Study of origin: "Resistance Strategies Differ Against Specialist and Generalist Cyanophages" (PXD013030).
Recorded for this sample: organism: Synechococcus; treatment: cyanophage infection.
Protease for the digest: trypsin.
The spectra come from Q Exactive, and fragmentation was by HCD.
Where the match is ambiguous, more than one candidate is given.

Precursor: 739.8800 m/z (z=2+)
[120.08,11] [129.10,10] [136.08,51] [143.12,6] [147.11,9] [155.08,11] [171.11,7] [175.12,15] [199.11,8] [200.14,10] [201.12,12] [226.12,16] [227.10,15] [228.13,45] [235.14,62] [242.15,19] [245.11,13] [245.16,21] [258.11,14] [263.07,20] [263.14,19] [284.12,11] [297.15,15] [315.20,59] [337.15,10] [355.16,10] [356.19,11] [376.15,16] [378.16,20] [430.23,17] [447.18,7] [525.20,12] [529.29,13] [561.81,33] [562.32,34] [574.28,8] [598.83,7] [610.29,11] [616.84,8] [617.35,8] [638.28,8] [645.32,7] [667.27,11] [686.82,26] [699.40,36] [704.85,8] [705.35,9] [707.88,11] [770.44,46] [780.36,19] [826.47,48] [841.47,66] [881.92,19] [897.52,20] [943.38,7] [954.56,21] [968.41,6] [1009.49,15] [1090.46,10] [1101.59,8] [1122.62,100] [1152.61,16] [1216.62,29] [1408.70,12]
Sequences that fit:
1) YVDM(ox)LAAGIVDPAK (prob. 99%)
Modified residues: oxidation on M4
Chemical formula: C66H107N15O21S
Theoretical neutral mass: 1477.7487 Da
Precursor error: -2.2 ppm
Share of listed intensity explained: 52%
Bond coverage: 10 of 13
Measured neutral mass: 1477.745 Da
Specificity: one end was not made by the enzyme
What each peak is: 841.47 -> y(9) | 235.14 -> a(2) | 315.20 -> y(3) | 136.08 -> imm. Y | 770.44 -> y(8) | 699.40 -> y(7) | 1216.62 -> y(12) | 954.56 -> y(10) | 263.07 -> internal DM(ox) | 378.16 -> b(3) | 242.15 -> internal AGI | 263.14 -> b(2) | 780.36 -> b(7) | 430.23 -> y(4) | 376.15 -> internal DM(ox)L | 1152.61 -> y(12)-CH4SO | 529.29 -> y(5) | 525.20 -> b(4) | 201.12 -> y(2)-NH3 | 707.88 -> parent-CH4SO^2 | 284.12 -> internal DPA | 610.29 -> a(5) | 129.10 -> y(1)-H2O | 200.14 -> y(2)-H2O | 147.11 -> y(1) | 1101.59 -> y(11) | 574.28 -> b(5)-CH4SO | 638.28 -> b(5) | 645.32 -> b(6)-CH4SO | 171.11 -> internal GI | 143.12 -> internal GI-CO